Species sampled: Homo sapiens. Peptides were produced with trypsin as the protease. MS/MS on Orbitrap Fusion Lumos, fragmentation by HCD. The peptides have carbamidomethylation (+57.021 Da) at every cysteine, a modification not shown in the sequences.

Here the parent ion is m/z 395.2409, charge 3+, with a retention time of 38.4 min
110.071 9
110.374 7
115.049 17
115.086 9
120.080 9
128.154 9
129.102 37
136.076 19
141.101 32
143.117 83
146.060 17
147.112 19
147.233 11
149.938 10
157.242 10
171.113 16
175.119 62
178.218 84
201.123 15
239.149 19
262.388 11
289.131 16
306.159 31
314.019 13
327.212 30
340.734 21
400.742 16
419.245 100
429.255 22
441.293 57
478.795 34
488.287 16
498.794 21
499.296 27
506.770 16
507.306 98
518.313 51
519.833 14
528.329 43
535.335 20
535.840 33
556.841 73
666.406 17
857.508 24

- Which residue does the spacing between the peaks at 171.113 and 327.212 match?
  The gap amounts to 156.099; the matching residue is arginine (R) at residue mass 156.101.

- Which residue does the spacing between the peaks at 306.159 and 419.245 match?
  Delta = 113.086; match: leucine or isoleucine (L/I) (residue mass 113.084).

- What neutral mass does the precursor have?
  Result 1182.701 Da; calc: (m/z − 1.00728) × 3.

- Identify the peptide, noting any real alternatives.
  AVRPK(+114.04)VLMR, probability 99%

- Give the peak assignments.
  175.119 → y1
306.159 → y2
419.245 → y3
518.313 → y4
857.508 → y6
429.255 → y6^2
507.306 → y7^2
556.841 → y8^2
171.113 → b2
327.212 → b3
666.406 → b5
289.131 → y2-NH3
498.794 → y7-NH3^2
143.117 → a2
499.296 → y7-NH3^2 iso1